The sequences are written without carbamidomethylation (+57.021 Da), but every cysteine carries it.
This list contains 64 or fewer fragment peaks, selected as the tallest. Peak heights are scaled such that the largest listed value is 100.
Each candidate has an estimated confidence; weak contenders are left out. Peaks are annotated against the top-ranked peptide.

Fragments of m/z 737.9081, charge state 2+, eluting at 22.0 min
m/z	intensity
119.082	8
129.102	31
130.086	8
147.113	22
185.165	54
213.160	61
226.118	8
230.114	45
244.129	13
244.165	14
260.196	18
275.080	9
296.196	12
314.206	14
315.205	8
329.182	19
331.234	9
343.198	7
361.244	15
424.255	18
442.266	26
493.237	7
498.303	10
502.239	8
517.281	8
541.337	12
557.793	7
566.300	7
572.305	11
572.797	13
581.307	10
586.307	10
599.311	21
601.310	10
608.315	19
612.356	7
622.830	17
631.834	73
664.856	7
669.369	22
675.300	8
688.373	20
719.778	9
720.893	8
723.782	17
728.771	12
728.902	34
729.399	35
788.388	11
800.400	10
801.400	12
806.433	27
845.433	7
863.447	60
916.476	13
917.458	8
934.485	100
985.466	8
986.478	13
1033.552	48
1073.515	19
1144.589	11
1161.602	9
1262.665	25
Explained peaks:
y(9): 934.485
y(12)(2+): 631.834
b(2): 213.160
y(8): 863.447
a(2): 185.165
y(10): 1033.552
internal TQ: 230.114
p-NH3(2+): 729.399
p-H2O(2+): 728.902
y(1)-H2O: 129.102
y(7): 806.433
b(4): 442.266
y(12): 1262.665
y(6): 669.369
y(1): 147.113
b(12)-H2O(2+): 599.311
y(13)(2+): 688.373
b(12)(2+): 608.315
internal TQV: 329.182
y(2): 260.196
b(4)-H2O: 424.255
y(12)-H2O(2+): 622.830
y(3): 361.244
b(3): 314.206
y(9)-H2O: 916.476
y(11)-NH3(2+): 572.797
b(3)-H2O: 296.196
b(5): 541.337
y(11)-NH3: 1144.589
y(11)-H2O(2+): 572.305
y(11)(2+): 581.307
y(4): 498.303
y(11): 1161.602
y(1)-NH3: 130.086
y(9)-NH3: 917.458
y(10)(2+): 517.281
internal LTQ: 343.198
b(13)(2+): 664.856
b(11)(2+): 557.793
y(8)-H2O: 845.433
Candidate peptides:
1. VLTQVAGHGNHTIK [0.99]
Mods: none
Calculated mass: 1473.8052 Da
Precursor error: -2.4 ppm
Measured neutral mass: 1473.802 Da

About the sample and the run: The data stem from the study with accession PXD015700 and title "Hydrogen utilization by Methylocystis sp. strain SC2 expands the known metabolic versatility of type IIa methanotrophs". The sample analysed here came from Methylocystis hydrogenophila. Cell pellets lysed by sonication in 2% sodium deoxycholate with TCEP at 95 °C, alkylated with iodoacetamide, digested with LysC and trypsin, SDC removed with TFA, C18 desalted; label-free LC-MS/MS on Q Exactive. Recorded for this sample: strain: SC2; material: cells. The enzyme used for digestion was trypsin. Recorded on Q Exactive.